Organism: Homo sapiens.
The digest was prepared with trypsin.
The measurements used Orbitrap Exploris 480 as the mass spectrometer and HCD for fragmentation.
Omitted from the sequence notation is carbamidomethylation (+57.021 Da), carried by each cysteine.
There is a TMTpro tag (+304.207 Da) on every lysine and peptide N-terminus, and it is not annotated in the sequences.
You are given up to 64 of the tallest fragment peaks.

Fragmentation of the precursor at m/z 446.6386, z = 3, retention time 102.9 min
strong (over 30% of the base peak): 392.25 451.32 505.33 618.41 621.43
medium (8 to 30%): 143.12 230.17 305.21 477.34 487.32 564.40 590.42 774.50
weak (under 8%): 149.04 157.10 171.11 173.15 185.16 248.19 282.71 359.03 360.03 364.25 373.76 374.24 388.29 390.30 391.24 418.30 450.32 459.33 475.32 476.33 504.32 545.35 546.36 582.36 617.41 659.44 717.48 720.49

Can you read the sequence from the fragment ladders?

For precursor m/z 446.6386 and charge 3+: neutral mass 1336.894 Da.

y series, C-terminal residue first, counted from water plus a proton (19.018):
y1 451.32: +432.30 = K(+304.21)
y2 564.40: +113.08 = L/I
y3 621.43: +57.03 = G
y4 720.49: +99.06 = V
Gap between the last y ion and the whole peptide (MH+): 617.41 = an unassigned stretch

Take a proton (1.007) as the start and read the b series from the N-terminus:
b1 392.25: +391.24 = S with the terminal +304.21
b2 505.33: +113.08 = L/I
b3 618.41: +113.08 = L/I
b4 717.48: +99.07 = V
b5 774.50: +57.02 = G
MH+ less water exceeds the last b ion by 545.39, corresponding to a gap that could be K(+304.21) + L/I

The match is SLIVGLK (calculated mass 1336.894 Da). Caveat: nothing in these steps tells L from I.

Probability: 99%
Labelled peaks: 143.12: GL-CO internal, 157.10: VG internal, 171.11: GL internal, 282.71: y2++, 305.21: intact tag, 364.25: a1, 392.25: b1, 451.32: y1, 477.34: a2, 487.32: b2-H2O, 505.33: b2, 564.40: y2, 590.42: a3, 618.41: b3, 621.43: y3, 717.48: b4, 720.49: y4, 774.50: b5